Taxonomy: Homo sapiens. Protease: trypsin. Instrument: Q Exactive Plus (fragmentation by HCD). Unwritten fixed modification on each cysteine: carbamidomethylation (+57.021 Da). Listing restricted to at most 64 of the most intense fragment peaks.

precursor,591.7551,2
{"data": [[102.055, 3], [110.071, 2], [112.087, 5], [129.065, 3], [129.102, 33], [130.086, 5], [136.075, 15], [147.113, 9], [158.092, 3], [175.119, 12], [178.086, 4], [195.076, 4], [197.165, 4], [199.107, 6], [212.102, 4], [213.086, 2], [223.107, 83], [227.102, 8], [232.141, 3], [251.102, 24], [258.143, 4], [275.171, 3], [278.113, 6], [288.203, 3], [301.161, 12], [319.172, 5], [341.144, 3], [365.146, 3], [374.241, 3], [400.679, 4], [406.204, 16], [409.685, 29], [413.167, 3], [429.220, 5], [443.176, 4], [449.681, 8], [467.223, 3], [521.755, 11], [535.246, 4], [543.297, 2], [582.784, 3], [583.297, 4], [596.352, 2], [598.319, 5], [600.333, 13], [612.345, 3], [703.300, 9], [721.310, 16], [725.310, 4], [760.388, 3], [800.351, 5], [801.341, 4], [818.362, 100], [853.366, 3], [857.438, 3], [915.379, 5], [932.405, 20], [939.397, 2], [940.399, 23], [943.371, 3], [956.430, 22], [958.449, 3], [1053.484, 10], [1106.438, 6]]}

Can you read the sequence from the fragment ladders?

Since the precursor at m/z 591.7551 has charge 2+, its neutral mass is 1181.496 Da.

In the y series, reading runs from the C-terminus and begins at water plus a proton (19.018):
y1 175.119: +156.101 = R
y2 232.141: +57.022 = G
y3 319.172: +87.031 = S
y4 406.204: +87.032 = S
y5 535.246: +129.042 = E
y(n) 721.310: +186.064 = a gap consistent with W, or A + D, or E + G
y(n) 818.362: +97.052 = P
y(n) 932.405: +114.043 = N
Whole peptide (MH+) minus the last y ion: 250.10 = a gap consistent with S + Y

b series, N-terminal end first, starting from the mass of a proton (1.007):
b2 251.102: +250.095 = a gap consistent with S + Y
b3 365.146: +114.044 = N

What the steps support is <gap 250.095>NP<gap 186.064>ESSGR; they leave the rest open.

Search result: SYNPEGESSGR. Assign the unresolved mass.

Gap 250.095 -> SY (250.095)
Gap 186.064 -> EG (186.064)
Whole peptide: calculated 1181.495 Da, measured 1181.496.

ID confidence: 99%
Annotation: imm E 102.055 | imm R-NH3 112.087 | imm Y 136.075 | y1-NH3 158.092 | y1 175.119 | PE-CO internal 199.107 | NP internal 212.102 | a2 223.107 | PE internal 227.102 | y2 232.141 | b2 251.102 | YN internal 278.113 | y3-H2O 301.161 | y3 319.172 | NPE internal 341.144 | b3 365.146 | y8-H2O^2 400.679 | y4 406.204 | y8^2 409.685 | PEGE internal 413.167 | y5 535.246 | y7-H2O 703.300 | y7 721.310 | y8-H2O 800.351 | y8-NH3 801.341 | y8 818.362 | y9-NH3 915.379 | y9 932.405
Likely co-fragmented peptide: KLSQEEYER, charge 2, m/z 591.29; its peaks: y3 467.223 | y5 725.310 | y6 853.366 | y7 940.399 | y8 1053.484